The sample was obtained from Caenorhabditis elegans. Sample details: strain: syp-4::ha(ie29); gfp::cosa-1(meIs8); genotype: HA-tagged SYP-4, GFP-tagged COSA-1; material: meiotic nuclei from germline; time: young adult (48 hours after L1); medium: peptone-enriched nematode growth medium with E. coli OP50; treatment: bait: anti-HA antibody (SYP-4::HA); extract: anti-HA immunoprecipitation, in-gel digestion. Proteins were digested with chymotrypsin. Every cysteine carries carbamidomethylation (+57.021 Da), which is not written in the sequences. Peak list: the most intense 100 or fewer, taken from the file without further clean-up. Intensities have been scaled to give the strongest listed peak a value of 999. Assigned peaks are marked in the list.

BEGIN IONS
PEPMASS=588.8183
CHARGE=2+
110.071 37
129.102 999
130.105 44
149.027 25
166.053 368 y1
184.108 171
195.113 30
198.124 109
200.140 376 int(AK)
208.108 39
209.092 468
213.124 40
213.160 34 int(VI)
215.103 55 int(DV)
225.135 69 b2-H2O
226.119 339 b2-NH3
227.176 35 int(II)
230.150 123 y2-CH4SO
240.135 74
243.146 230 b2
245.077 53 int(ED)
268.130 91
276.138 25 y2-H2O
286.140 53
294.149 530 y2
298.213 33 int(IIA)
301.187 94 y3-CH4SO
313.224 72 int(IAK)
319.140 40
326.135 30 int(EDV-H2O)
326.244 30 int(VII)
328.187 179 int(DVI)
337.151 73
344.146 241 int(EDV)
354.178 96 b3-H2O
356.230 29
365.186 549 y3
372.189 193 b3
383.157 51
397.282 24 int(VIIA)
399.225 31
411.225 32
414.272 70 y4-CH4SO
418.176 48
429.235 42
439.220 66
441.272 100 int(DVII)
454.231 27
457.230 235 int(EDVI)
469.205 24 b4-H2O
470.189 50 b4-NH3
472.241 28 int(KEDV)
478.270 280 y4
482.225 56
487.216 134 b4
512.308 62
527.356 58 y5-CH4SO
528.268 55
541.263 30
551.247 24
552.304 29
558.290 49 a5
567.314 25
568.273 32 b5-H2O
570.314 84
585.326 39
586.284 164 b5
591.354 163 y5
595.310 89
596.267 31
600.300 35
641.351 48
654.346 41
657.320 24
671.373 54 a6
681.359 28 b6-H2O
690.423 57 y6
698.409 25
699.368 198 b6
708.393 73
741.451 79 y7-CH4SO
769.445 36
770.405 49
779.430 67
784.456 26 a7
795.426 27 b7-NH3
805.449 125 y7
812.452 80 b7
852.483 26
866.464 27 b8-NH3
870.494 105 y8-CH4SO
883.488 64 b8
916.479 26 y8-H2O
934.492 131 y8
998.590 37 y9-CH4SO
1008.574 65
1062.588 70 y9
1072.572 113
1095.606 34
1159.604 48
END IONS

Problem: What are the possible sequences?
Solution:
1. NKEDVIIAKM(ox) (confidence 99%)

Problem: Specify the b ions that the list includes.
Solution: b2, b3, b4, b5, b6, b7 and b8.

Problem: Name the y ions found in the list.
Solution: y1, y2, y3, y4, y5, y6, y7, y8 and y9.

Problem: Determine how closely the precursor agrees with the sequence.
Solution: Referenced to the computed m/z of 588.8183, the error is 0.0 ppm.